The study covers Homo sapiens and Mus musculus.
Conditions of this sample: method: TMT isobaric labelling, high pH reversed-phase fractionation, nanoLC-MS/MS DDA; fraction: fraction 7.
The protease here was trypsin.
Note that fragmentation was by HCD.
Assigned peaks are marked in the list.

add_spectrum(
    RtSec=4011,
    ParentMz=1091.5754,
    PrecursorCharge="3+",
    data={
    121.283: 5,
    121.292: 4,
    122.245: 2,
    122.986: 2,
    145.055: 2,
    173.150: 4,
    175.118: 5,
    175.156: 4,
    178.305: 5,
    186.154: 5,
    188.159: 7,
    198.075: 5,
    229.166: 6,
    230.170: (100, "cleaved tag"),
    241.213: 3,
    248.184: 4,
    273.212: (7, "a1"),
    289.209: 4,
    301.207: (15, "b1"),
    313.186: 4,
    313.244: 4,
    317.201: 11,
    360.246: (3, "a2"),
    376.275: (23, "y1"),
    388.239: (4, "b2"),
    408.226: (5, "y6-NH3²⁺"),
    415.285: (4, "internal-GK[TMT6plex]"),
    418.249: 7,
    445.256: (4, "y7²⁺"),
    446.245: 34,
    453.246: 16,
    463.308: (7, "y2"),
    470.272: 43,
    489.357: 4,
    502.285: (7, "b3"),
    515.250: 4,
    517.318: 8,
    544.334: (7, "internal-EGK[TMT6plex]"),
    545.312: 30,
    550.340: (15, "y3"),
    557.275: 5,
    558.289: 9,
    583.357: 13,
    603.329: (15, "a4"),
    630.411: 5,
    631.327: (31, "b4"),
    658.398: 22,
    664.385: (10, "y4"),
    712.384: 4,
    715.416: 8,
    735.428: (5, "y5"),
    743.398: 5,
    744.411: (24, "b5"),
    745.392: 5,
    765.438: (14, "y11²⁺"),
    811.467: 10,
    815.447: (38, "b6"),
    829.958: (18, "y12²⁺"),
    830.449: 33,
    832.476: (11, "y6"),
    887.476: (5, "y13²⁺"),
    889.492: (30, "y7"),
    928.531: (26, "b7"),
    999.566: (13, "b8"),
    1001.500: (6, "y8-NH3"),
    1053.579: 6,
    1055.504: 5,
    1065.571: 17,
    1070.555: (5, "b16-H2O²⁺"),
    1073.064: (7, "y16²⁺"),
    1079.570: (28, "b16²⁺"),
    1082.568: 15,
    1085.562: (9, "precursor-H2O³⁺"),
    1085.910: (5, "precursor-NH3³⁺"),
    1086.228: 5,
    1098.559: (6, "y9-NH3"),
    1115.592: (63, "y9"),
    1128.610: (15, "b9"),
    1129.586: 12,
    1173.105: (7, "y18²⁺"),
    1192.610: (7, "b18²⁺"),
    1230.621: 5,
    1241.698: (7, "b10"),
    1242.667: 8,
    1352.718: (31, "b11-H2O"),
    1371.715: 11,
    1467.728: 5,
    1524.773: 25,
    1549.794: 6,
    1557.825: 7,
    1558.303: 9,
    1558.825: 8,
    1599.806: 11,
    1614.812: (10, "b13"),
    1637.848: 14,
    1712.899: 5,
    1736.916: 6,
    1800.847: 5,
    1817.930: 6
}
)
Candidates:
#1 [TMT6plex]-ASNELALAELEEDEGK[TMT6plex]PEGPANSSK[TMT6plex] [0.99]
Molecular formula: C131[13C]12H233N32[15N]3O51; Theoretical neutral mass: 3271.7028 Da; Precursor mass error: +0.5 ppm; Organism: Mus musculus; Order not shown by the fragments: G15-K16, P17-E18
Apparently also in the isolation window: [TMT6plex]-SEVIGDGNQIEVEIPPTR (2+), giving y1 175.118, b2 446.245, y4 470.272, b3 545.312, y5 583.357, b4 658.398, b5 715.416, y7 811.467, b6 830.449, y14 1524.773, b13 1599.806, y15 1637.848, b14 1712.899, y16 1736.916